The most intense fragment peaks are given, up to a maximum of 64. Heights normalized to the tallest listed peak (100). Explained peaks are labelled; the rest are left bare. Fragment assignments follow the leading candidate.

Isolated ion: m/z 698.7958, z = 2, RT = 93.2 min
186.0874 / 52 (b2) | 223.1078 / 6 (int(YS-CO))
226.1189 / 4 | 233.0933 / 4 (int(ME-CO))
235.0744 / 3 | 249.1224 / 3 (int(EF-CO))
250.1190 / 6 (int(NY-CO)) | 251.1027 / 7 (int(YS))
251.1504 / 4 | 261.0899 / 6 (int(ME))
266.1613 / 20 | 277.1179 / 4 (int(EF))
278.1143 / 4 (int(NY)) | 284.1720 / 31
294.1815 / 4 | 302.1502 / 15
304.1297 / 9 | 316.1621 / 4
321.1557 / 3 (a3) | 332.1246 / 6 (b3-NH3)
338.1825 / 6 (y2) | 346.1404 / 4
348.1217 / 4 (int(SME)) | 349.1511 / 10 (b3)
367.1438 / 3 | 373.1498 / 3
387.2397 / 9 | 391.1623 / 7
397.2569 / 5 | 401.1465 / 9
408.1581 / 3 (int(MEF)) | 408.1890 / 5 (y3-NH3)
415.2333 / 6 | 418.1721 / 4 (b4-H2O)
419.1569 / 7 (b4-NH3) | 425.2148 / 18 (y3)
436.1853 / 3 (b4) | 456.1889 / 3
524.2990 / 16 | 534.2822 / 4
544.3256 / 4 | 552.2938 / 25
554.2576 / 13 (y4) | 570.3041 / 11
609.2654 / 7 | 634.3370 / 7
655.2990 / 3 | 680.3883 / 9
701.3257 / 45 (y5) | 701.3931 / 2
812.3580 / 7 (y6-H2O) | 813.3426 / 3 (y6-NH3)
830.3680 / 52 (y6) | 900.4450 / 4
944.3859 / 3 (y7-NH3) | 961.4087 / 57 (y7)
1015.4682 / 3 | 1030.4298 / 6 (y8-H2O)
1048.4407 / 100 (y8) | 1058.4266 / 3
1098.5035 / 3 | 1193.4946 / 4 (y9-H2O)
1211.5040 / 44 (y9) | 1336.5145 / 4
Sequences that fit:
1. ANYSMEFESYR | very high, 99%
Elemental formula: C61H85N15O21S | Theoretical neutral mass: 1395.5765 Da | Precursor mass error: +0.4 ppm | Share of listed intensity explained: 67% | Backbone bonds with an ion: 8 of 10 | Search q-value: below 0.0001 | Protein match: Elongation factor G (fusA-1, Q8KAG9) | Location: 674-684 | Precursor neutral mass: 1395.577 Da | Stretches of unproven order: A1-N2, Y10-R11

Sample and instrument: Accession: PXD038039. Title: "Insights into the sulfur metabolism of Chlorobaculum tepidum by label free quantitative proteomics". Sampled organism(s): Chlorobaculum tepidum TLS. Sample conditions: material: whole cell lysate; time: 40 hours post incubation. The peptides come from proteins digested with trypsin. Fragmentation by HCD.